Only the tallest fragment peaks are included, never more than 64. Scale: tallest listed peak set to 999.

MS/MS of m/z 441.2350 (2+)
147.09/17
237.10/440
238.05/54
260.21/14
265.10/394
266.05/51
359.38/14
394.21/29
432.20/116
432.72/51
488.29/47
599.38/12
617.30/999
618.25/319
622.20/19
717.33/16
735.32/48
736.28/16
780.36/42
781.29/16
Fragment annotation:
617.30,y5
237.10,a2
265.10,b2
618.25,y5 M+1
432.20,precursor-H2O++
735.32,b6
488.29,y4
780.36,y6
394.21,b3
147.09,y1
781.29,y6 M+1
717.33,b6-H2O
736.28,b6 M+1
260.21,y2
Peptide matches:
1. TYEEVLK (99%)
Modifications: none
Elemental formula: C40H64N8O14
Monoisotopic mass: 880.4542 Da
Error: +1.4 ppm
Intensity explained: 93%
Bond coverage: 5 of 6
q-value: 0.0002
Source protein: Inter-alpha-trypsin inhibitor heavy chain H1 (ITIH1, P19827)
Protein's organism: Homo sapiens
Neutral mass: 880.455 Da
Cleavage: one end was not made by the enzyme

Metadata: In terms of species, the sample is from Homo sapiens. Sample conditions: material: blood serum; extract: monomeric IgA1 fraction. The protease here was trypsin. Which instrument? LTQ Orbitrap Velos. The fragment scans are low resolution (about ±0.5 m/z).